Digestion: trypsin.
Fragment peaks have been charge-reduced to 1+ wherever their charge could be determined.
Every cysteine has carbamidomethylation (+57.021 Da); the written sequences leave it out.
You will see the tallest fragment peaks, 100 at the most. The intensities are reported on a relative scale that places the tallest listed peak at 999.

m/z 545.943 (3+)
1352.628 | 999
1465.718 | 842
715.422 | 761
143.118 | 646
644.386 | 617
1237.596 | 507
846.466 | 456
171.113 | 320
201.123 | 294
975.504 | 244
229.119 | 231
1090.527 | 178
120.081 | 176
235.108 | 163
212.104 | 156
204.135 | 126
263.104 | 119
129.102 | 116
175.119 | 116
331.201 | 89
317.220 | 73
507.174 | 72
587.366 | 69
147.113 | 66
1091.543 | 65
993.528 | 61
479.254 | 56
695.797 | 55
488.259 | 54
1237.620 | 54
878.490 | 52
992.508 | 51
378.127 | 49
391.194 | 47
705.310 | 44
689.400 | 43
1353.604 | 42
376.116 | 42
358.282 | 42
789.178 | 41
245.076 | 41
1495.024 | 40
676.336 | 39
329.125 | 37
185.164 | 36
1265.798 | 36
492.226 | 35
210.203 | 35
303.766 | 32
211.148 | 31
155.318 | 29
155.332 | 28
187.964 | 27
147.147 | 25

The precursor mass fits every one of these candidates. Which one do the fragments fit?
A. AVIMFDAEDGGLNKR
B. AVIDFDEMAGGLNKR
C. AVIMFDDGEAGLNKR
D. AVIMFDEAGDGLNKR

B, namely AVIDFDEMAGGLNKR.

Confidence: very strong, 99%
Matched peaks: immonium F 120.08 | a2+ 143.12 | b2+ 171.11 | y1+ 175.12 | internal-ID-CO 201.12 | internal-ID 229.12 | internal-DF-CO 235.11 | internal-DE 245.08 | internal-DF 263.10 | internal-DEM 376.12 | y9-H2O++ 479.25 | y9++ 488.26 | internal-DFDE 507.17 | y5+ 587.37 | y6+ 644.39 | y7+ 715.42 | y8+ 846.47 | y9+ 975.50 | y10+ 1090.53 | y11+ 1237.60 | y12+ 1352.63 | y13+ 1465.72